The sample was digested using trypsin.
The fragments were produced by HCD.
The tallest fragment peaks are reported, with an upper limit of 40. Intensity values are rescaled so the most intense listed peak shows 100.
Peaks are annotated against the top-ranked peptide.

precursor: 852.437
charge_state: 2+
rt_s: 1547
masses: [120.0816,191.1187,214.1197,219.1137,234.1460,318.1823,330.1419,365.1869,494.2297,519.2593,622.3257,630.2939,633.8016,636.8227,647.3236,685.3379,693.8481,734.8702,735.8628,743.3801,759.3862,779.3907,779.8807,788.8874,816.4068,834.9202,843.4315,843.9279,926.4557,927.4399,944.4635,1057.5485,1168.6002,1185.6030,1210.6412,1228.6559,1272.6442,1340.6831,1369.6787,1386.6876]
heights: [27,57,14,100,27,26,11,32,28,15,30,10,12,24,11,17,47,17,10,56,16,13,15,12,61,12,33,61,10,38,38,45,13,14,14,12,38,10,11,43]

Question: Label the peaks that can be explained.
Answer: y2 +SK at 234.1460 | y3 +M at 365.1869 | y4 +E at 494.2297 | y5 +K at 622.3257 | y6 +H at 759.3862 | y7 +G at 816.4068 | y8 +Q at 944.4635 | y9 +I at 1057.5485 | y10 +Q at 1185.6030 | y11 +S at 1272.6442 | y11++ at 636.8227 | y12 +N at 1386.6876 | y12++ at 693.8481 | y13++ +V at 743.3801 | b2 +AF at 219.1137 | b3 +V at 318.1823 | b5 +NS at 519.2593 | b6 +Q at 647.3236 | b11 at 1210.6412 | b13++ +EM at 735.8628 | y8-H2O at 926.4557 | y8-NH3 at 927.4399 | y12-NH3++ at 685.3379 | y13-NH3++ at 734.8702 | b6-NH3 at 630.2939 | a2 at 191.1187 | precursor-H2O++ at 843.4315 | precursor-NH3++ at 843.9279 | int(VN) at 214.1197 | int(NSQ) at 330.1419 | immonium F at 120.0816

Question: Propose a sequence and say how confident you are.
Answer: AFVNSQIQGHKEMSK, 0.99